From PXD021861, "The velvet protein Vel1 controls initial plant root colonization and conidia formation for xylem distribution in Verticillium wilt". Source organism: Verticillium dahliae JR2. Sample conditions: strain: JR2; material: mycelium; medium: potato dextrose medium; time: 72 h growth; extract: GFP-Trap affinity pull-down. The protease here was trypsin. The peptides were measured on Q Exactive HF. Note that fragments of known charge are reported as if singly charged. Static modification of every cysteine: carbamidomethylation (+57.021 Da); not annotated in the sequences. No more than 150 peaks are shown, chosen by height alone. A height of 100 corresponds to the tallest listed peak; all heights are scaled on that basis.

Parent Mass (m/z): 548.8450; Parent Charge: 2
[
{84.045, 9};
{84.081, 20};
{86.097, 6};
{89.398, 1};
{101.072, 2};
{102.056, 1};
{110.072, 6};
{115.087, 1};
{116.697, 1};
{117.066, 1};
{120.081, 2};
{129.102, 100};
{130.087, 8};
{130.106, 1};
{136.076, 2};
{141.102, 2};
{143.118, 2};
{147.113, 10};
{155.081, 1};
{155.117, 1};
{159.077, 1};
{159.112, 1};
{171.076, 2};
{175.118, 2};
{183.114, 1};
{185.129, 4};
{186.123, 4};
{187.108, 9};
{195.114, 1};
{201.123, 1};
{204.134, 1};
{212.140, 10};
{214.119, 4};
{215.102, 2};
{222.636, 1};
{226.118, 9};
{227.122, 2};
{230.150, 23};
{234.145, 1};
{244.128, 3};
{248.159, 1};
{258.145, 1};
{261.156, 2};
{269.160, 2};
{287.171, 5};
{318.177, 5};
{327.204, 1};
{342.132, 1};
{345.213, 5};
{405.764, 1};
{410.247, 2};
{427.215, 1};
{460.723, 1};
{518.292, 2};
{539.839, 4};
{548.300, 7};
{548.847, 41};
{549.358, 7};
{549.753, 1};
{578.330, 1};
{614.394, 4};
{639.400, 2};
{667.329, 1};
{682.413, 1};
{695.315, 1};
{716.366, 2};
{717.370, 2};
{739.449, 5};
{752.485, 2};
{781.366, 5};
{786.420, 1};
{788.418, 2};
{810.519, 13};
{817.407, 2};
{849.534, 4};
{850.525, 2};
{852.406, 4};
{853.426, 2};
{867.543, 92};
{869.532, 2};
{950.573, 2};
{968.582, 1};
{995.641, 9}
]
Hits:
1. TKGPVRLPTK, 99%
Modified residues: none
Calculated mass: 1095.6764 Da
Matched intensity: 73%
Bonds covered: 8 of 9
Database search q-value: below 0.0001
Observed mass: 1095.675 Da
What each peak is:
immonium K-NH3	84.081
immonium L/I	86.097
y1-H2O	129.102
y1-NH3	130.087
y1-H2O 13C	130.106
y1	147.113
internal GP	155.081
internal KG	186.123
b2-H2O	212.140
b2	230.150
y2	248.159
b3-H2O	269.160
b3	287.171
y3-H2O	327.204
y3	345.213
y7 2+	405.764
prec-H2O 2+	539.839
prec 2+	548.847
y5	614.394
b6	639.400
b7	752.485
y7	810.519
b8	849.534
y8-NH3	850.525
y8	867.543
b9	950.573
y9	995.641